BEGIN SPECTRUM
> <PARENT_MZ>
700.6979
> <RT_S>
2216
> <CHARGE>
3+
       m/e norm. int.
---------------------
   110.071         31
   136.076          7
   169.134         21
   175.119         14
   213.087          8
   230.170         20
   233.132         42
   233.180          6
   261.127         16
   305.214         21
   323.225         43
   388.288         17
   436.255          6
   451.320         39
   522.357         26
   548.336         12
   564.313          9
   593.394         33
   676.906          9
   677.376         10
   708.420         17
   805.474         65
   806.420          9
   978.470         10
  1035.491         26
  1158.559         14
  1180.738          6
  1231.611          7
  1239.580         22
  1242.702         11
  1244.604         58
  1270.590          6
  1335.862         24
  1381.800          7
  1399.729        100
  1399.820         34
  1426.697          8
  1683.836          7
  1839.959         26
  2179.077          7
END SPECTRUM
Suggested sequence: M[+15.9949]LGGDEEK[+304.2071]DPDAAK[+304.2071], probability 0.99
Monoisotopic mass: 2099.0702 Da
Error: +0.8 ppm
Backbone bonds with an ion: 7 of 13
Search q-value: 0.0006
Source protein: Complexin-1 (Cplx1, P63041)
Residues: 19-32
Species: Rattus norvegicus
Measured neutral mass: 2099.072 Da
Peak labels:
ion	m/z
a2	233.13
b2	261.13
intact tag	305.21
y1	451.32
y2	522.36
y3	593.39
y7^2	676.91
EK[+304.2071]D internal	677.38
y4	708.42
y5	805.47
DEEK[+304.2071] internal	806.42
b9-CH4SO	1231.61
y12	1839.96

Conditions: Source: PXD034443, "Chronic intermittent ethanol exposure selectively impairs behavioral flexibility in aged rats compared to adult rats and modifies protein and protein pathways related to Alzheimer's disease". Sample source (organism): Rattus norvegicus. Sample details: material: hippocampus; time: young adult (8 weeks old at start); tmt mix: ethanol gavage and water gavage rats; fraction: 13. Proteins were cut into peptides with trypsin. The measurements were made on Q Exactive HF.